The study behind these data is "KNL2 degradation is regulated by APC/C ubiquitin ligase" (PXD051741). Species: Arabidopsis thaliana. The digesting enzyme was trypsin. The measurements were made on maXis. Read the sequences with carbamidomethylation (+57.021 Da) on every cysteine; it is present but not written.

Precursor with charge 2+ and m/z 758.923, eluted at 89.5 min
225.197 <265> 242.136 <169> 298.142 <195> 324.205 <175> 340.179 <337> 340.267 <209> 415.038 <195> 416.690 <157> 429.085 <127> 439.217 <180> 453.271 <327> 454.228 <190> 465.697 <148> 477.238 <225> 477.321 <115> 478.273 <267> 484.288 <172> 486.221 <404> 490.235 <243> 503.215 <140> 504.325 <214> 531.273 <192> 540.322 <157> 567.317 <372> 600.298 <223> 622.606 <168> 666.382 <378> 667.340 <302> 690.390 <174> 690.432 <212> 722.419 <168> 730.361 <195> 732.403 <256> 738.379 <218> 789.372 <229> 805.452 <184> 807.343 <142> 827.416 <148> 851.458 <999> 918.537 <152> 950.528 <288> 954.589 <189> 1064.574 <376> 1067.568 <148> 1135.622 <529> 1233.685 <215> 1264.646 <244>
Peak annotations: y7 (851.458), y10 (1135.622), b6 (666.382), y9 (1064.574), b5 (567.317), b4 (453.271), y8 (950.528), a2 (225.197), y11 (1264.646), internal-ISEF (477.238), y6 (738.379)
Candidate sequences:
* [+26.0157]-ILEANVISEFLSR | 90%
Monoisotopic mass: 1515.8297 Da
Share of listed intensity explained: 37%
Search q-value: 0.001
Neutral mass: 1515.831 Da
Residues the ladder does not order: I1-L2, S8-R13